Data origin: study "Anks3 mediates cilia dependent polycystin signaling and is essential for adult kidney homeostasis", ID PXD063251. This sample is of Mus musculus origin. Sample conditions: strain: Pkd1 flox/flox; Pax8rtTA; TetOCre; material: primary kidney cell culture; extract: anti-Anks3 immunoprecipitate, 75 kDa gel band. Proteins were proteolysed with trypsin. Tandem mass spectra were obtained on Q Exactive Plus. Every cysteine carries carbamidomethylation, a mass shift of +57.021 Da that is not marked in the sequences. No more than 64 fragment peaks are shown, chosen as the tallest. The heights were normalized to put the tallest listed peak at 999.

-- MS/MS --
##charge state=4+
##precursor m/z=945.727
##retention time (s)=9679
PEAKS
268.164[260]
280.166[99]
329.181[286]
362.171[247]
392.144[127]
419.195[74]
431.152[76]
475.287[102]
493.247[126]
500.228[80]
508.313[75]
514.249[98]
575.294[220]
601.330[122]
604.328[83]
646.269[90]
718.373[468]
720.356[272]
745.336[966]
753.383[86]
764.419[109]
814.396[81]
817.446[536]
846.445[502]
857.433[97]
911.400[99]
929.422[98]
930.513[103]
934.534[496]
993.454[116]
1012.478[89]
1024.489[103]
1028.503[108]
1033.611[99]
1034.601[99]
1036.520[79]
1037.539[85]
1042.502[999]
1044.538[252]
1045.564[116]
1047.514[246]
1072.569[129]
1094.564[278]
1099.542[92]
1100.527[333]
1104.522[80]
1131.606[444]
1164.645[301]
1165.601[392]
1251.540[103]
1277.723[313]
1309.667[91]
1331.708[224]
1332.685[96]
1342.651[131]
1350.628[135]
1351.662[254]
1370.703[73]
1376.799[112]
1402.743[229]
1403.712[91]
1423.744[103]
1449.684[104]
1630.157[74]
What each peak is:
ion	m/z
y4	475.287
y5 +E	604.328
y6 +N	718.373
y7 +V	817.446
y8 +L	930.513
y10 +SN	1131.606
y12 +SL	1331.708
y13 +A	1402.743
y20^2	1100.527
b6	646.269
b7 +V	745.336
b9 +PS	929.422
b10 +L	1042.502
b13 +PLG	1309.667
b9-18	911.400
b10-18	1024.489
b15-18^2	753.383
internal PLG	268.164
internal NTL	329.181
internal FED	392.144
internal PSLPL	508.313
Suggested sequence: KADDSEVPSLPLGLTGAFEDTSFASLSNLVNENTLK, probability 0.90
Molecular formula: C165H263N41O60
Share of listed intensity explained: 46%
Bonds covered: 14 of 35
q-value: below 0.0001
Protein match: ATP-dependent RNA helicase DDX18 (Ddx18, Q8K363)
Location: 147-182
Order not shown by the fragments: K1-E6, P8-S9, P11-G13, L14-G16, A17-F23, S25-L26, S27-N28, N33-K36